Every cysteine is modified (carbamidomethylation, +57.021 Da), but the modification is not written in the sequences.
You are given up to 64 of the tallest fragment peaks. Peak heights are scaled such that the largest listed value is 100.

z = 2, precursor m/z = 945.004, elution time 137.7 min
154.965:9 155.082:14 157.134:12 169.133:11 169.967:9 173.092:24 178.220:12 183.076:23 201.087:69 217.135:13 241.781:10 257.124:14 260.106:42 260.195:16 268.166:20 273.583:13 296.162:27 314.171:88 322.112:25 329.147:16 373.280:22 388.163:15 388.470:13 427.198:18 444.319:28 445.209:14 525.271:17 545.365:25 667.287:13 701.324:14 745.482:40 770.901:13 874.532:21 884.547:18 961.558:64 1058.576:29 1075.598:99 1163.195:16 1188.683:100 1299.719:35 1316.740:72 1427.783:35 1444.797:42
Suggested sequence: EALMQQLNSESLTALLK (prob. 99%)
Modifications: none
Formula: C81H141N21O28S
Theoretical neutral mass: 1887.9976 Da
Backbone bonds with an ion: 13 of 16
Protein: Peroxisomal biogenesis factor 3 (PEX3, P56589)
Position in protein: 78-94
Stretches of unproven order: E1-A2, S11-L12, L16-K17
Fragment matches:
1188.683,y11
1075.598,y10
314.171,b3
1316.740,y12
201.087,b2
961.558,y9
1444.797,y13
260.106,MQ internal
745.482,y7
1299.719,y12-NH3
1427.783,y13-NH3
1058.576,y10-NH3
444.319,y4
296.162,b3-H2O
545.365,y5
173.092,a2
183.076,b2-H2O
373.280,y3
874.532,y8
427.198,b4-H2O
260.195,y2
388.163,MQQ internal
701.324,b6
257.124,QQ internal
445.209,b4

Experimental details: The sample under study is from Homo sapiens. Experimental condition: material: retinal pigment epithelium, organelle-enriched fraction; clinical group: no AMD (Minnesota Grading System stage 1). The digestion used trypsin. These spectra were measured on Orbitrap Fusion Lumos.